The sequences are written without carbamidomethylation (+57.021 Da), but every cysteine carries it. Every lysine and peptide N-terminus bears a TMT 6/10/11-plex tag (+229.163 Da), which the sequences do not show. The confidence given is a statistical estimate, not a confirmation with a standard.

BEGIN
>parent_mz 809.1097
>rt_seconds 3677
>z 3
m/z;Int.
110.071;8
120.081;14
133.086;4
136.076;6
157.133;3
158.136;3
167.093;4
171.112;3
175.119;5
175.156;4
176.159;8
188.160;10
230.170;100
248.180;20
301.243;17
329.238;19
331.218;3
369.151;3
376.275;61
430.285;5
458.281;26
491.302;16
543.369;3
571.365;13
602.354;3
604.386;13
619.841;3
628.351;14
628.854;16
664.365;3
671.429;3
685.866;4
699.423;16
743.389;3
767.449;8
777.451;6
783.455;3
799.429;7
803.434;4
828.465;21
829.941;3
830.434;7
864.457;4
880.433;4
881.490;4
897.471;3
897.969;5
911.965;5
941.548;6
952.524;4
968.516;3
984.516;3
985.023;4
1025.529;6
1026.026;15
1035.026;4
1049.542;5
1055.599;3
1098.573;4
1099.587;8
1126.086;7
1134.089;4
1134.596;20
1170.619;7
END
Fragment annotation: y1 (376.275), y2 (491.302), y3 (604.386), y4 (767.449), y5 (881.490), y6 (952.524), y7 (1099.587), y8++ (628.351), y9++ (685.866), y11++ (799.429), y14++ (984.516), b1 (329.238), b2 (458.281), b3 (571.365), b4 (699.423), b5 (828.465), b6 (941.548), b7 (1055.599), b8 (1170.619), b12++ (829.941), b15++ (1025.529), y5-NH3 (864.457), y8-NH3++ (619.841), a1 (301.243), a2 (430.285), a3 (543.369), a4 (671.429), p-NH3+++ (803.434), immonium F (120.081), immonium Y (136.076), tag ion (230.170), y8++ isotope (628.854), y14++ isotope (985.023)
Candidate: VELQELNDRFANYIDK (0.99)
Elemental formula: C103[13C]8H175N25[15N]2O33
Error: +0.7 ppm
Bonds covered: 15 of 15
From protein: Vimentin (VIM, P08670)
Location: 105-120
Neutral mass: 2424.307 Da
Order not fixed by the main ion series: none

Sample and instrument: enzyme=trypsin.